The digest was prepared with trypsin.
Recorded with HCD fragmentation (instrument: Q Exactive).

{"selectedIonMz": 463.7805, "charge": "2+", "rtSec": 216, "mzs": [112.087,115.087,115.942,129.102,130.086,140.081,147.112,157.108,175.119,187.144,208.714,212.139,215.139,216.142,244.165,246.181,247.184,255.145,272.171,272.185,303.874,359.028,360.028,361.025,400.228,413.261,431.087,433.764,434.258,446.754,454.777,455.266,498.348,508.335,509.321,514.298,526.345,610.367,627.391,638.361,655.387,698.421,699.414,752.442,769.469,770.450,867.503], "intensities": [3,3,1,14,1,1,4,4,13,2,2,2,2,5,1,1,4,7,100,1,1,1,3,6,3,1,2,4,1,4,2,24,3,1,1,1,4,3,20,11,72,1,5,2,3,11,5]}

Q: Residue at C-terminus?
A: R (arginine).

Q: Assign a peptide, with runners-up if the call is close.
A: RAGKLEPR [firm, 99%]

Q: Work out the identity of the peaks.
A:
y(2) 272.171
b(6) 655.387
parent-NH3(2+) 455.266
a(6) 627.391
y(1) 175.119
b(6)-NH3 638.361
y(7) 770.450
y(2)-NH3 255.145
y(6) 699.414
y(1)-H2O 157.108
b(5) 526.345
Imm-R-NH3 112.087
a(5) 498.348
b(7) 752.442
parent-H2O(2+) 454.777
b(4) 413.261
b(5)-NH3 509.321
y(4) 514.298
b(5)-H2O 508.335

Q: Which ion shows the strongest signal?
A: m/z 272.171 is assigned as y(2), that is, the last 2 residues (PR), charge 1+.